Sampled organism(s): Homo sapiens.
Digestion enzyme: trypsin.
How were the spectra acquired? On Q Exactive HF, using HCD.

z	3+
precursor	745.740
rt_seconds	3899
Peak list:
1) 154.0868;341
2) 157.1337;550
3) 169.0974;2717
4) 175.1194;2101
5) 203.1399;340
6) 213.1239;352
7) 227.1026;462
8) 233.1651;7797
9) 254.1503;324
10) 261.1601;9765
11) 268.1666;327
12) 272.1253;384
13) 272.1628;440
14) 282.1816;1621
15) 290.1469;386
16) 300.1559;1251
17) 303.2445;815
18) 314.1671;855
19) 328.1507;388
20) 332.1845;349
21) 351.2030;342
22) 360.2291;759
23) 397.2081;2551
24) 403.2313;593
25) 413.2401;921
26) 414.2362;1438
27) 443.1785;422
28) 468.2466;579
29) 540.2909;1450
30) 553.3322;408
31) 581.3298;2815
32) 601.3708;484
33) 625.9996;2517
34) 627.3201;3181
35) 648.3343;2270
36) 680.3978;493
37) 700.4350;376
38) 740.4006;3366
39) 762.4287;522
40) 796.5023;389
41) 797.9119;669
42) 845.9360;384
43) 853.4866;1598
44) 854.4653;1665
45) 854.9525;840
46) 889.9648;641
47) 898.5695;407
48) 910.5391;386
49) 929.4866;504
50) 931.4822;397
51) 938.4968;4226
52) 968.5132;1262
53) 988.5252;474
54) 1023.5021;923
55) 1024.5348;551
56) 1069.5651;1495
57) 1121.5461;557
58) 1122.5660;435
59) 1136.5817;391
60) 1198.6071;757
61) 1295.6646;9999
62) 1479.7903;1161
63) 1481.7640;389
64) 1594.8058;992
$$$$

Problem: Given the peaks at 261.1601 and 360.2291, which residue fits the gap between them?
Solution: Spacing 99.0690 -> valine (V), residue mass 99.0684.

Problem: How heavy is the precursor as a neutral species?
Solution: The m/z less the proton mass (1.00728), all multiplied by 3, is 2234.198 Da.

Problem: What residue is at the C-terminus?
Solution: The residue is arginine (R).

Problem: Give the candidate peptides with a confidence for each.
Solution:
- LFVPALDK[Propionyl]PETDLLSHLDR	90%

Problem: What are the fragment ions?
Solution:
175.1194 y1
290.1469 y2
403.2313 y3
540.2909 y4
627.3201 y5
314.1671 y5^2+
740.4006 y6
853.4866 y7
968.5132 y8
1069.5651 y9
1198.6071 y10
1295.6646 y11
648.3343 y11^2+
1479.7903 y12
1594.8058 y13
797.9119 y13^2+
889.9648 y15^2+
938.4968 y16^2+
625.9996 y16^3+
261.1601 b2
360.2291 b3
845.9360 y14-NH3^2+
929.4866 y16-H2O^2+
233.1651 a2
169.0974 int(PA)
227.1026 int(PE)
268.1666 int(VPA)
272.1628 int(DK[Propionyl]-CO)
282.1816 int(K[Propionyl]P)
300.1559 int(DK[Propionyl])
328.1507 int(PET)
397.2081 int(DK[Propionyl]P)
413.2401 int(LDK[Propionyl])
443.1785 int(PETD)
581.3298 int(PALDK[Propionyl])